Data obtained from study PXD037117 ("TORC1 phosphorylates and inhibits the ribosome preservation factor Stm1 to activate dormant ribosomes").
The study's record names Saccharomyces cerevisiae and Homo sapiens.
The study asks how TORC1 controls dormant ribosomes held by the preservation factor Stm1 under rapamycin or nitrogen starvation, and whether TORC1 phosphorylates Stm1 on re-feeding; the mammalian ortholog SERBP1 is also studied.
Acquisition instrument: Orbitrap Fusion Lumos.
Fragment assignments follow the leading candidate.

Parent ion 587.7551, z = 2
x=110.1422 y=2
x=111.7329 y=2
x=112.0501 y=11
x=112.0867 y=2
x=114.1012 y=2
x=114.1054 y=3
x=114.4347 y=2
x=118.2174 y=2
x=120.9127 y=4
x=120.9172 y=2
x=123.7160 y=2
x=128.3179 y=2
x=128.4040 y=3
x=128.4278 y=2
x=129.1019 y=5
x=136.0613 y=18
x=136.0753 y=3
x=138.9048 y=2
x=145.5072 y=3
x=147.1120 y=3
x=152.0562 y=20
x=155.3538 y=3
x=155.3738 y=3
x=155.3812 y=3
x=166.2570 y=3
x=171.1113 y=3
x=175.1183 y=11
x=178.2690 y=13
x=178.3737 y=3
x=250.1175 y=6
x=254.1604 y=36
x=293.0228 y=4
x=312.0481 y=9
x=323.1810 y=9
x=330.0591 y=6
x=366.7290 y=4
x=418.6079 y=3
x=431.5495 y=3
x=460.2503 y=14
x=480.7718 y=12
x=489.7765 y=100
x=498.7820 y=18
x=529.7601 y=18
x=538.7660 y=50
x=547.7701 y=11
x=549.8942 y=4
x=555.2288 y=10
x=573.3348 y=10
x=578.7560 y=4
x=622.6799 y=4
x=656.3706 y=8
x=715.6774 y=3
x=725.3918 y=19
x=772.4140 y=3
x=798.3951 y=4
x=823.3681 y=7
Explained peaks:
  175.1183 y(1) +R
  460.2503 y(4) +GLD
  573.3348 y(5) +I
  254.1604 b(2) +RP
  656.3706 y(6)-98
  823.3681 y(7)-98
  323.1810 b(3)-98
  538.7660 precursor-98(2+)
  578.7560 precursor-18(2+)
  112.0867 imm(R-17)
Matches:
1) RPS[+79.9663]T[+79.9663]IGLDR, 0.98
Modifications: phosphorylation on S3 and phosphorylation on T4; Chemical formula: C42H77N15O20P2; Explained intensity: 29%; Cleavages seen: 4 of 8; Precursor neutral mass: 1173.496 Da; Stretches of unproven order: R1-P2, S3-T4, G6-D8